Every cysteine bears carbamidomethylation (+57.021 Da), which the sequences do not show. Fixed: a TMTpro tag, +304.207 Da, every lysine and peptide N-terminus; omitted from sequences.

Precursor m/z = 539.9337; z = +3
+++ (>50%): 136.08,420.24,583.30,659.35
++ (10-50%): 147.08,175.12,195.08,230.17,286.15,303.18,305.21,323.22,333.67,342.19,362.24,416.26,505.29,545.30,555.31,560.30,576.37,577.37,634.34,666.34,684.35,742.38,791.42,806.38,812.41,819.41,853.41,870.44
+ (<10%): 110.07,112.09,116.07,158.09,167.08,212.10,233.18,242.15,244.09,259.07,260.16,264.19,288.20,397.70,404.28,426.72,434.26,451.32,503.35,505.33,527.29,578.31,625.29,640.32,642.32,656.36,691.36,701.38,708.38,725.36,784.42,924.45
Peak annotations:
175.12 → y1+ +R
303.18 → y2+ +Q
416.26 → y3+ +L
545.30 → y4+ +E
659.35 → y5+ +N
806.38 → y6+ +M(ox)
420.24 → b1+ +D
583.30 → b2+ +Y
684.35 → b3+ +T
812.41 → b4+ +Q
158.09 → y1-NH3+
286.15 → y2-NH3+
527.29 → y4-H2O+
642.32 → y5-NH3+
742.38 → y6-CH4SO+
870.44 → y7-CH4SO+
666.34 → b3-H2O+
555.31 → a2+
656.36 → a3+
784.42 → a4+
242.15 → LQ internal
244.09 → NE internal
112.09 → immonium R-NH3
136.08 → immonium Y
305.21 → tag ion
Match: DYTQM(ox)NELQR
Confidence in the match: confident
Also possible: none
Calculated mass: 1616.7789 Da | Matched intensity: 62% | Bond coverage: 9 of 9 | Taxon: Homo sapiens | Measured neutral mass: 1616.779 Da | Residues the ladder does not order: none

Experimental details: Sample organism: Homo sapiens. Protein cleavage by trypsin. Fragmentation was carried out by HCD, with Orbitrap Exploris 480 as the instrument.